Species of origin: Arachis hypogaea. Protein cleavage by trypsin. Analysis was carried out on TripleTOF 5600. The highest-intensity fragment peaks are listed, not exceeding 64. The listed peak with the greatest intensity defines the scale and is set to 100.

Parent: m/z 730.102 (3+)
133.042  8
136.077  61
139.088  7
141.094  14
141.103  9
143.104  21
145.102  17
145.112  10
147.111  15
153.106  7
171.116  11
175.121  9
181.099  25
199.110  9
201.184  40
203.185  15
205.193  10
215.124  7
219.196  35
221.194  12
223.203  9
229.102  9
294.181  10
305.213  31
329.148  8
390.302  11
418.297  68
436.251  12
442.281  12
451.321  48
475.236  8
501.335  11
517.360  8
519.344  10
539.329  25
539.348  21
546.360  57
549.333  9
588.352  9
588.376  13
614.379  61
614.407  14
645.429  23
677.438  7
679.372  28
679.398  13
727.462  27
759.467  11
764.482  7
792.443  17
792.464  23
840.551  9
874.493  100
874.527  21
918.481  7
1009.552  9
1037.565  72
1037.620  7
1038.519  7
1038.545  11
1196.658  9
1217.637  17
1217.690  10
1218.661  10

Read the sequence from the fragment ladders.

In neutral form, the 3+ precursor at m/z 730.102 has a mass of 2187.284 Da.

y fragments, read from the C-terminus, starting with one water and one proton (19.018):
y1 451.321: +432.303 = K(+304.21)
y2 614.379: +163.058 = Y
y3 727.462: +113.083 = L/I
y4 840.551: +113.089 = L/I
Whole peptide (MH+) minus the last y ion: 1347.74 = residues left unassigned

Series: b; read from: N-terminus; start: a proton (1.007):
b1 418.297: +417.290 = L/I with the terminal +304.21
b2 546.360: +128.063 = Q
b3 645.429: +99.069 = V
b4 759.467: +114.038 = N
b5 874.493: +115.026 = D
b6 1037.565: +163.072 = Y

Joining the ladders at b 1037.565 and y 840.551: 311.18 = residues left unassigned

What the steps support is (+304.21)-LQVNDY<311.18>LLYK(+304.21); they leave the rest open. L is written for L/I.

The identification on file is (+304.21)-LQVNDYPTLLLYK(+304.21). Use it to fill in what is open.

The gap of 311.18 is PTL, calculated 311.185.
The whole peptide comes to 2187.276 Da, against 2187.284 measured.

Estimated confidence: very high
Assigned peaks:
451.321  y_1 +K(+304.21)
614.379  y_2 +Y
727.462  y_3 +L
840.551  y_4 +L
418.297  b_1 +(+304.21)-L
546.360  b_2 +Q
645.429  b_3 +V
759.467  b_4 +N
874.493  b_5 +D
1037.565  b_6 +Y
1217.637  b_8-H2O
390.302  a_1
181.099  internal-PT-H2O
199.110  internal-PT
329.148  internal-VND
136.077  Imm-Y
305.213  intact tag